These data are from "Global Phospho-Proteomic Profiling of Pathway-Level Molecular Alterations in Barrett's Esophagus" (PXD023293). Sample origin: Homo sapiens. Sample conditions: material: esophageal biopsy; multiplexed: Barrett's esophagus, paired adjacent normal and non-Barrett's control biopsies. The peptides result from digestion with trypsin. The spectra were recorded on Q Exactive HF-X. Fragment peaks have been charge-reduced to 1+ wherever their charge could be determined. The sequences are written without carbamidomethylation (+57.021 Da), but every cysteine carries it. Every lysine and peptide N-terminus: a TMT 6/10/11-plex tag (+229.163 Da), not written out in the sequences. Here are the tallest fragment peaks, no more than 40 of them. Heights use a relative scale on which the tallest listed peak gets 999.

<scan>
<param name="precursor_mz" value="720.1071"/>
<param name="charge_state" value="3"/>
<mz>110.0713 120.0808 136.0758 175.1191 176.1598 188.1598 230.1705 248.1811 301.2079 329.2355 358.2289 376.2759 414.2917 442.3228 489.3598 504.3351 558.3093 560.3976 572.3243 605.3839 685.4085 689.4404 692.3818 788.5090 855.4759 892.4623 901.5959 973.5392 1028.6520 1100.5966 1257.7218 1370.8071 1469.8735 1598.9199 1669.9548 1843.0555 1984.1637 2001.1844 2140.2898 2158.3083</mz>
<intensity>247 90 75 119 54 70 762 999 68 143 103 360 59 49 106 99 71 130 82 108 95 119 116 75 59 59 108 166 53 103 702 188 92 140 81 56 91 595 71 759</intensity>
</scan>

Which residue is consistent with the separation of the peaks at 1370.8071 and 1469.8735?
The interval measures 99.0664 and matches valine (V), residue mass 99.0684.

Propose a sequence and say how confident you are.
QEALKNDLVEALK, probability 0.99

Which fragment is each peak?
230.1705 (whole tag) | 358.2289 (b1) | 376.2759 (y1) | 489.3598 (y2) | 558.3093 (b3) | 560.3976 (y3) | 689.4404 (y4) | 788.5090 (y5) | 901.5959 (y6) | 1028.6520 (b5) | 1257.7218 (b7) | 1370.8071 (b8) | 1469.8735 (b9) | 1598.9199 (b10) | 1669.9548 (b11) | 2158.3083 (precursor)